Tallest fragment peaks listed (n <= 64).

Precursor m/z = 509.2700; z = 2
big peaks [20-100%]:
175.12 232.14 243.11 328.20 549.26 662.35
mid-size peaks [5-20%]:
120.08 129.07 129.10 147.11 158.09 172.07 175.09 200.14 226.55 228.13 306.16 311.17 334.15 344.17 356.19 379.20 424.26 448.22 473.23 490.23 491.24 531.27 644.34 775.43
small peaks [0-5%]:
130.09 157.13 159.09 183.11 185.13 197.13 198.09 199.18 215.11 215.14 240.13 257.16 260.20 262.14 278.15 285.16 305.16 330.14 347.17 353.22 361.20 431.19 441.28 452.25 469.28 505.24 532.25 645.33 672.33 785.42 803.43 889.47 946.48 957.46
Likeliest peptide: AGNIITTDGR
Probability: 99%
Lower-ranked matches: none
Precursor error: +0.4 ppm
Explained intensity: 72%
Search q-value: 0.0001
Protein match: tRNA-specific 2-thiouridylase MnmA (mnmA, H9UEZ9)
Organism: Fervidobacterium pennivorans
Fragment annotation:
  662.35 y6
  549.26 y5
  243.11 b3
  175.12 y1
  232.14 y2
  328.20 a4
  356.19 b4
  775.43 y7
  200.14 internal NI-CO
  129.07 b2
  448.22 y4
  158.09 y1-NH3
  172.07 internal GN
  228.13 internal NI
  644.34 y6-H2O
  215.11 a3
  285.16 internal GNI
  347.17 y3
  197.13 internal IT-H2O
  441.28 a5
  215.14 internal IT
  889.47 y8
  330.14 y3-NH3
  452.25 b5-NH3
  431.19 y4-NH3
  469.28 b5

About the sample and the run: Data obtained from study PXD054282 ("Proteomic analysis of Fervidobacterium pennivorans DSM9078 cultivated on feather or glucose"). Sample species: Fervidobacterium pennivorans DSM 9078. Recorded for this sample: strain: DSM 9078; genome: CP003260. Proteolysis was carried out with trypsin. Data acquired on Orbitrap Exploris 480.